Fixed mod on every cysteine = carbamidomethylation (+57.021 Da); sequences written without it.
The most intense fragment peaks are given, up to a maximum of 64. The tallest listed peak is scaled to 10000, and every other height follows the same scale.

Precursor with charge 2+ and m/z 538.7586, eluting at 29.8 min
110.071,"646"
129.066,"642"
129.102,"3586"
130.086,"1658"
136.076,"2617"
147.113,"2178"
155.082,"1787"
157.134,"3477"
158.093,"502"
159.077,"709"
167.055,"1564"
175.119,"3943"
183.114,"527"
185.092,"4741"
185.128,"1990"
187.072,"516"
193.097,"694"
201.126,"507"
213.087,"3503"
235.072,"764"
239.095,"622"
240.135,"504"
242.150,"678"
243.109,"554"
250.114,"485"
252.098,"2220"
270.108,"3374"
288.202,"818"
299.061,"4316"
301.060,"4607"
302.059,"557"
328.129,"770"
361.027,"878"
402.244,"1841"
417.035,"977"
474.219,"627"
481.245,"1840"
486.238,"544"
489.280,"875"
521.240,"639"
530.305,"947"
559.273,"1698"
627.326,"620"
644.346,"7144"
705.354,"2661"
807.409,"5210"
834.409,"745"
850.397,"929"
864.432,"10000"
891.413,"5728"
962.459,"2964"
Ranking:
* DPGYNQNIR: 99%
Modifications: none | Chemical formula: C45H69N15O16 | Calculated monoisotopic mass: 1075.5047 Da | Precursor error: -1.9 ppm | Backbone bonds with an ion: 8 of 8 | Measured neutral mass: 1075.503 Da
Interpreted peaks: y1 (175.119), y2 (288.202), y3 (402.244), y4 (530.305), y5 (644.346), y6 (807.409), y7 (864.432), y8^2 (481.245), b2 (213.087), b3 (270.108), y1-17 (158.093), y5-17 (627.326), b3-18 (252.098), a2 (185.092), int(PG) (155.082), int(NQ) (243.109), Imm-Y (136.076)

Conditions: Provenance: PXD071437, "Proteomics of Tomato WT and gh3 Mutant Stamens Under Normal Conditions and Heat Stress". The sample analysed here came from Solanum lycopersicum. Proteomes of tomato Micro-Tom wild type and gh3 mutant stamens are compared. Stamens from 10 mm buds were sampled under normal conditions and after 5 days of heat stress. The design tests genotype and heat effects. Recorded for this sample: strain: Micro-Tom; material: stamens from 10 mm floral buds. The digestion used trypsin. Spectrometer: Q Exactive.